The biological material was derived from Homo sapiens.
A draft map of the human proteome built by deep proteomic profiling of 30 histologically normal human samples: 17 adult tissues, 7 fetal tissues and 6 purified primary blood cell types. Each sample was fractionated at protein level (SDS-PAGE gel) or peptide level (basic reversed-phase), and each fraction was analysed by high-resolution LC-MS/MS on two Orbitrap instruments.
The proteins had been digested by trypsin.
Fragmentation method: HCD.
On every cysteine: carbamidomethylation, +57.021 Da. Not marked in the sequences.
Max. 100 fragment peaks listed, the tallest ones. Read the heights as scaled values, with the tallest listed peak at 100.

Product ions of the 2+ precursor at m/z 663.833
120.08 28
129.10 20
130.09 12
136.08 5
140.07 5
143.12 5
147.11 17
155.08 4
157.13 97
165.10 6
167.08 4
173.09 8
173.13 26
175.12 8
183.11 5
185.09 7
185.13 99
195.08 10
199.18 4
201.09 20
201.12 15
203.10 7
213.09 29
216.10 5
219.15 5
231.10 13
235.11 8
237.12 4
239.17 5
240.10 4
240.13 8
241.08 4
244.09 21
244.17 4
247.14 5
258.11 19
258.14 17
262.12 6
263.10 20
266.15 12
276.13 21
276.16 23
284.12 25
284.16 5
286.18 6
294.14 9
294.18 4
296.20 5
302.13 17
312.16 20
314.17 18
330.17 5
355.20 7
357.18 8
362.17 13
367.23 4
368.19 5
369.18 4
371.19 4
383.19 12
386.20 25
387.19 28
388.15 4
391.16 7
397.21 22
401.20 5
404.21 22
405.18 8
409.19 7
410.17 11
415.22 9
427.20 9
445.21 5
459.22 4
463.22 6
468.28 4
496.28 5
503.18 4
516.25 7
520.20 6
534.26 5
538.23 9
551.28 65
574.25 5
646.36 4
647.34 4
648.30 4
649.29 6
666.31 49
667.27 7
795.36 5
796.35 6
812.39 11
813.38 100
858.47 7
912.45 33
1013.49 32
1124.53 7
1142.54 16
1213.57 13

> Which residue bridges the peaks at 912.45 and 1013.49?
The gap is 101.04, which matches threonine (T), residue mass 101.05.

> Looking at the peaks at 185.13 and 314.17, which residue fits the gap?
A difference of 129.04 is observed; it matches glutamate (E), residue mass 129.04.

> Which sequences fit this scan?
LAETVFN(deam)FQEK
Certainty: 99%
Other possibilities: -

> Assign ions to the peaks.
120.08 -> immonium F, 129.10 -> y1-H2O, 130.09 -> y1-NH3, 147.11 -> y1, 157.13 -> a2, 173.09 -> int(AE-CO), 173.13 -> int(TV-CO), 183.11 -> int(TV-H2O), 185.13 -> b2, 201.09 -> int(AE), 201.12 -> int(TV), 203.10 -> int(ET-CO), 213.09 -> int(ET-H2O), 219.15 -> int(VF-CO), 231.10 -> int(ET), 235.11 -> int(FN(deam)-CO), 240.10 -> int(QE-H2O), 247.14 -> int(VF), 258.11 -> int(QE), 258.14 -> y2-H2O, 263.10 -> int(FN(deam)), 276.13 -> int(FQ), 276.16 -> y2, 284.12 -> int(AET-H2O), 286.18 -> a3, 302.13 -> int(AET), 312.16 -> int(ETV-H2O), 314.17 -> b3, 330.17 -> int(ETV), 362.17 -> int(VFN(deam)), 386.20 -> y3-H2O, 387.19 -> y3-NH3, 391.16 -> int(N(deam)FQ), 397.21 -> b4-H2O, 401.20 -> int(AETV), 404.21 -> y3, 405.18 -> int(FQE), 410.17 -> int(FN(deam)F), 415.22 -> b4, 463.22 -> int(TVFN(deam)), 496.28 -> b5-H2O, 520.20 -> int(N(deam)FQE), 534.26 -> y4-NH3, 538.23 -> int(FN(deam)FQ), 551.28 -> y4, 648.30 -> y5-H2O, 649.29 -> y5-NH3, 666.31 -> y5, 795.36 -> y6-H2O, 796.35 -> y6-NH3, 813.38 -> y6, 912.45 -> y7, 1013.49 -> y8, 1124.53 -> y9-H2O, 1142.54 -> y9, 1213.57 -> y10